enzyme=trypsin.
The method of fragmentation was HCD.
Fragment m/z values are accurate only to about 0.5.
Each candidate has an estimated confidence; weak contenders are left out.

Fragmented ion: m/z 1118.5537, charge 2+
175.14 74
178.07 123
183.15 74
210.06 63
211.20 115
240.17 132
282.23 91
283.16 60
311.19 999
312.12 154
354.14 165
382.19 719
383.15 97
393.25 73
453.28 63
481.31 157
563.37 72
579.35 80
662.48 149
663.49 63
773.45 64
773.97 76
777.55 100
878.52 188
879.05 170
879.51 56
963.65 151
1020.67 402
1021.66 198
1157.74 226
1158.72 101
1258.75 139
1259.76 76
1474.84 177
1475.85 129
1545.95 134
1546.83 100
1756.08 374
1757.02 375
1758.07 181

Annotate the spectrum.
ion	m/z
y1	175.14
b2	240.17
b3	311.19
b4	382.19
b4 isotope	383.15
y3	393.25
a5	453.28
b5	481.31
y5	563.37
y11(2+)	579.35
y6	662.48
y15(2+)	773.45
y7	777.55
y17(2+)	878.52
y9	963.65
y10	1020.67
y10 isotope	1021.66
y11	1157.74
y11 isotope	1158.72
y12	1258.75
y12 isotope	1259.76
y14	1474.84
y14 isotope	1475.85
y15	1545.95
y15 isotope	1546.83
y17	1756.08
y17 isotope	1757.02

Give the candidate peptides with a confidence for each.
(pyro)-QQAAVPLASETHGGEDVAVFAR (0.99)

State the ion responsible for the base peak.
m/z 311.19, ion b3, the first 3 residues (QQA), charge 1+.

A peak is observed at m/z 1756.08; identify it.
m/z 1756.08 = y17; the last 17 residues (PLASETHGGEDVAVFAR), charge 1+.

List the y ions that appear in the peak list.
y1, y3, y5, y6, y7, y9, y10, y11, y12, y14, y15 and y17.

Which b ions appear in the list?
b2, b3, b4 and b5.